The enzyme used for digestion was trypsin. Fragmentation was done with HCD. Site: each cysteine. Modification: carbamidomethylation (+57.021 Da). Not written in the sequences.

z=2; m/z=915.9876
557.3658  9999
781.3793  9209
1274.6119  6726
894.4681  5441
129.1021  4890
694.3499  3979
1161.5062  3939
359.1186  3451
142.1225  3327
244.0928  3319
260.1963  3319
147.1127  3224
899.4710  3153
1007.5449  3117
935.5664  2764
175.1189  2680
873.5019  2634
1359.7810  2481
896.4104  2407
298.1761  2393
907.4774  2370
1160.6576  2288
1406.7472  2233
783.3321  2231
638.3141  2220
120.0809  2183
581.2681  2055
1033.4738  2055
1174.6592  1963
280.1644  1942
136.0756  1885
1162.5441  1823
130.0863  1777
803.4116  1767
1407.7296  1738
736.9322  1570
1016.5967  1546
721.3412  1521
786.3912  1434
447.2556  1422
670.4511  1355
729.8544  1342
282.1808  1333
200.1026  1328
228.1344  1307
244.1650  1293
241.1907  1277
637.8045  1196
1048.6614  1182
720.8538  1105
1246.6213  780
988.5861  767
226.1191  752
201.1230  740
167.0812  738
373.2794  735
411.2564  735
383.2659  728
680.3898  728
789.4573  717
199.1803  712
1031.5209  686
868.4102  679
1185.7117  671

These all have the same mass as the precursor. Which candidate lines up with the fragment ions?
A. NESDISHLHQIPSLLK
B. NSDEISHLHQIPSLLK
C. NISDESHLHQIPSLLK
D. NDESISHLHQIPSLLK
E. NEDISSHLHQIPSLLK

E, which is NEDISSHLHQIPSLLK.

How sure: 0.99
Explained peaks:
129.1021  y1-H2O
130.0863  y1-NH3
147.1127  y1
201.1230  internal IS
244.0928  b2
260.1963  y2
280.1644  internal IPS-H2O
298.1761  internal IPS
359.1186  b3
373.2794  y3
557.3658  y5
581.2681  b10^2
637.8045  b11^2
670.4511  y6
680.3898  y12^2
720.8538  b13-H2O^2
721.3412  b13-NH3^2
729.8544  b13^2
736.9322  y13^2
783.3321  b7
786.3912  b14^2
868.4102  a8
896.4104  b8
907.4774  parent-NH3^2
935.5664  y8
1033.4738  b9
1048.6614  y9
1185.7117  y10
1246.6213  a11
1274.6119  b11
1359.7810  y12